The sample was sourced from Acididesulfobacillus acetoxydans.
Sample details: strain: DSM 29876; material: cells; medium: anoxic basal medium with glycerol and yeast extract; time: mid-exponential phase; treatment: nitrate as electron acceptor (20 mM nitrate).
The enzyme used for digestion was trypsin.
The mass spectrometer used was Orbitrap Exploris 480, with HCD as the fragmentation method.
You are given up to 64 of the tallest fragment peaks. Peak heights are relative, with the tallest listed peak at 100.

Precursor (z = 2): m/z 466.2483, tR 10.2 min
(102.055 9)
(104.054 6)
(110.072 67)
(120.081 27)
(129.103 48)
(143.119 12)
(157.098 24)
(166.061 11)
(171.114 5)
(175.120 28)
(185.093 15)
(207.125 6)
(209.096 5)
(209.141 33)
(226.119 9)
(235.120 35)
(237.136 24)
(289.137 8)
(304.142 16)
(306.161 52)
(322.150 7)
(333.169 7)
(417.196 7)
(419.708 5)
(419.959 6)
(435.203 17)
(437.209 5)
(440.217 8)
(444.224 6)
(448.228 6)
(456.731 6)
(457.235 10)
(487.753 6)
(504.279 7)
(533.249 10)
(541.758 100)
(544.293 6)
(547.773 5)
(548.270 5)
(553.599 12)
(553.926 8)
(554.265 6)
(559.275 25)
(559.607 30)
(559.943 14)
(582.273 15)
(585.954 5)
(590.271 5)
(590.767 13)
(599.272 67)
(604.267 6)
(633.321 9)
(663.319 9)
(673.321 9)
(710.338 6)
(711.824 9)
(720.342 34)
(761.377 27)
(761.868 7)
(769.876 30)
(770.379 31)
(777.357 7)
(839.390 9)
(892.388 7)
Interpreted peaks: {"175.120": "y1 +R", "761.377": "y7", "171.114": "b2 +AV", "143.119": "a2", "457.235": "precursor-H2O^2", "102.055": "imm. E"}
Ranking: {"AVGLTDEAR": "80%"}
Precursor neutral mass: 930.482 Da